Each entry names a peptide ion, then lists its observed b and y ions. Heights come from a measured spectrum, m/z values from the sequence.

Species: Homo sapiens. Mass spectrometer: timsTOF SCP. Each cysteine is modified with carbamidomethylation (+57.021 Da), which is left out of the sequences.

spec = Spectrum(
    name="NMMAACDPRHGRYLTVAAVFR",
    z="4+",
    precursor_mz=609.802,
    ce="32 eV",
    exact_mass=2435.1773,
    MZ=[246.091,377.131,421.256,492.293,563.330,598.351,662.398,679.236,695.391,763.446,876.530,891.316,959.497],
    I=[8022,5825,2307,5386,7144,3406,5273,2197,9780,2087,4834,7803,10000],
    label=["b2","b3","y3","y4","y5","y10²⁺","y6","b6","y12²⁺","y7","y8","b8","y16²⁺"]
)

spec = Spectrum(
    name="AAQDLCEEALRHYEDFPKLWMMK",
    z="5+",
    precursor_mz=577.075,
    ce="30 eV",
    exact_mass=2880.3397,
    MZ=[278.153,386.167,409.194,467.256,540.790,595.273,708.357,744.357,836.452,901.394,933.505,982.997],
    I=[10000,6665,8174,4443,3413,4919,5635,3650,1587,5396,4365,3650],
    label=["y2","b4","y3","y7²⁺","y8²⁺","y4","y5","y11²⁺","y6","b15²⁺","y7","y15²⁺"]
)

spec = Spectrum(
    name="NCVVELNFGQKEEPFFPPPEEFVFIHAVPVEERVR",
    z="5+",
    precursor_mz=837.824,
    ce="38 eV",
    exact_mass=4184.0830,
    MZ=[274.187,275.081,280.169,374.149,430.288,442.751,473.218,492.285,527.804,596.333,602.260,645.319,652.875,715.344,726.410,774.362,775.944,822.888,829.387,849.478,884.495,896.422,913.999,969.956,976.456,978.521,983.563,1027.047,1054.600,1075.573,1161.536,1191.659,1547.716],
    I=[6704,8789,8569,7690,5166,6812,5825,7803,7690,10000,5605,2747,8022,8350,5493,5713,5825,8130,7251,7031,3845,6045,6924,4175,3296,7690,2966,3845,4395,6592,3076,2307,4175],
    label=["y2","b2","y4²⁺","b3","y3","y7²⁺","b4","y8²⁺","y9²⁺","y10²⁺","b5","b11²⁺","y11²⁺","b6","y12²⁺","b13²⁺","y13²⁺","b14²⁺","b7","y14²⁺","y7","b15²⁺","y15²⁺","b16²⁺","b8","y16²⁺","y8","y17²⁺","y9","y18²⁺","b10","y10","b13"]
)

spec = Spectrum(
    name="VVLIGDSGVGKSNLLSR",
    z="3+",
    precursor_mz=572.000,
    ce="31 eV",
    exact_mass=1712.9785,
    MZ=[199.144,312.228,375.235,437.759,487.293,488.319,602.362,616.833,645.344,689.394,701.886,758.428,807.962,817.489,874.510,1030.600],
    I=[6704,7646,7529,8706,6704,9058,9883,3999,7646,2354,7764,5884,10000,9648,5059,2705],
    label=["b2","b3","y3","y8²⁺","y9²⁺","y4","y5","y12²⁺","y13²⁺","y6","y14²⁺","y15²⁺","y16²⁺","y7","y8","y10"]
)

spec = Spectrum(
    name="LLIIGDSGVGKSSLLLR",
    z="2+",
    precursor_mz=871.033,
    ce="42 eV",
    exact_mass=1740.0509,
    MZ=[227.175,288.203,340.259,401.287,510.365,601.403,625.392,688.435,769.445,873.552,1231.700],
    I=[8394,7036,10000,9258,3457,5557,6050,9751,3333,6665,2469],
    label=["b2","y2","b3","y3","b5","y5","b6","y6","b8","y8","y12"]
)

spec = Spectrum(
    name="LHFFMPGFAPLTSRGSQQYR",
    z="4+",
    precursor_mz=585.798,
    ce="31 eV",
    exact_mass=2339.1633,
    MZ=[251.150,387.194,398.219,447.731,466.241,491.247,541.771,545.287,598.313,629.826,646.839,676.328,681.331,682.357,738.353,755.892,784.402,830.402,830.427,832.929,977.470,1048.507],
    I=[4033,3818,10000,1936,2581,5430,2581,3010,8496,2957,7256,3386,2473,7529,5537,3118,3926,2742,2688,3494,538,2097],
    label=["b2","b6²⁺","b3","y7²⁺","y3","y8²⁺","y9²⁺","b4","y10²⁺","b11²⁺","y11²⁺","b5","y5","y12²⁺","y6","y13²⁺","y14²⁺","b7","b15²⁺","y15²⁺","b8","b9"]
)

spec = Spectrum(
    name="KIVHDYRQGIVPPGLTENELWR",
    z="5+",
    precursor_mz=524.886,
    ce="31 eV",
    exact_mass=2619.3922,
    MZ=[242.186,341.255,361.198,474.233,474.282,549.296,559.285,593.341,603.325,605.838,655.372,717.368,780.936,854.954,947.458,1009.545,1210.669],
    I=[5586,6577,5947,10000,5767,4595,6035,5493,3604,5586,5405,2343,5767,811,4866,3513,811],
    label=["b2","b3","y2","y7²⁺","y3","b9²⁺","y9²⁺","b5","y4","b10²⁺","b11²⁺","y5","b14²⁺","y15²⁺","y7","b18²⁺","b10"]
)

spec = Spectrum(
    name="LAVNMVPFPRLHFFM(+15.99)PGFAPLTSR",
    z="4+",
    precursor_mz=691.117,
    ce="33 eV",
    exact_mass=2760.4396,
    MZ=[262.151,284.197,363.199,398.240,473.261,476.283,529.280,563.315,573.336,628.349,644.373,688.387,791.441,818.919,848.462,908.973,945.496,945.515,1092.551],
    I=[8203,9229,5513,7178,6538,6152,7949,10000,8716,1282,6665,5513,7690,7563,3076,8716,7051,2949,1154],
    label=["y2","b3","y3","b4","y9²⁺","y4","b5","b10²⁺","y5","b6","y6","b12²⁺","y7","y14²⁺","y8","b15²⁺","y16²⁺","y9","y10"]
)

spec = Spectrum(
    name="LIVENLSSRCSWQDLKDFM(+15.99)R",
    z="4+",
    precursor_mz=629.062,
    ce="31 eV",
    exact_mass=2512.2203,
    MZ=[227.175,326.244,413.218,469.223,584.250,630.324,712.345,751.332,769.445,825.429,829.382,872.898,916.414,940.456,972.956,1029.978,1068.514],
    I=[7168,1887,849,5093,7266,9624,4812,10000,944,6133,5757,5000,1132,3867,3020,6885,4341],
    label=["b2","b3","y6²⁺","y3","y4","b11²⁺","y5","y11²⁺","b7","y6","y12²⁺","y13²⁺","y14²⁺","y7","y15²⁺","y16²⁺","y8"]
)

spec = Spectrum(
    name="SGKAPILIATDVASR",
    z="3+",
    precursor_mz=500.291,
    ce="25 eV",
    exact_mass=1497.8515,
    MZ=[273.156,324.669,333.188,334.211,344.193,390.753,416.730,426.271,432.257,441.246,547.283,554.330,613.859,648.331,667.414,719.368,780.498,832.452,945.536],
    I=[2561,3110,10000,4573,1647,5122,5181,4329,10000,3232,5610,5610,1281,2866,4268,8110,2256,4817,1525],
    label=["b3","y6²⁺","y3","b7²⁺","b4","b8²⁺","y8²⁺","b9²⁺","y4","b5","y5","b6","y12²⁺","y6","b7","y7","b8","y8","y9"]
)